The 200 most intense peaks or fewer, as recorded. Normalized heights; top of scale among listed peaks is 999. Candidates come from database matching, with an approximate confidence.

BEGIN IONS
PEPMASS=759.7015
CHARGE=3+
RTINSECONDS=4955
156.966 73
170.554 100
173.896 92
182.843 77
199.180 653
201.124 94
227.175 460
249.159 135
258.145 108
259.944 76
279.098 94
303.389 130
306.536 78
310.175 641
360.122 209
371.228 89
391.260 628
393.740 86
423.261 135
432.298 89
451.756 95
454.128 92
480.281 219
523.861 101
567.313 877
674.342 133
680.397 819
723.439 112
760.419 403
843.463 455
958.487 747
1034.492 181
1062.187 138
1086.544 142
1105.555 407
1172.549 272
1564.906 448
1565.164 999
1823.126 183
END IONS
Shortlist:
1. LLLDPDM[Oxidation]SAAEFDYLSGIYK (probable)
Calculated monoisotopic mass: 2276.0923 Da | Precursor mass error: -4.2 ppm | Intensity explained: 58% | Bond coverage: 9 of 19 | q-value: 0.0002 | Protein's organism: Schistosoma mansoni | Precursor neutral mass: 2276.083 Da | Stretches of unproven order: L3-E11, Y19-K20
Assignments: [(567.313, "y5"), (680.397, "y6"), (958.487, "y8"), (199.180, "a2"), (310.175, "y2"), (227.175, "b2"), (843.463, "y7"), (1105.555, "y9"), (1172.549, "b11"), (480.281, "y4"), (360.122, "int(PDM[Oxidation])"), (423.261, "y3"), (258.145, "int(LSG)"), (279.098, "int(DY)"), (201.124, "int(LS)"), (371.228, "int(LSGI)")]

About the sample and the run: Derived from Schistosoma mansoni. The sample: material: esophageal fragment of adult worm; time: adult, 45 days after mouse infection. The digestion used trypsin. Instrument for these spectra: Q Exactive HF.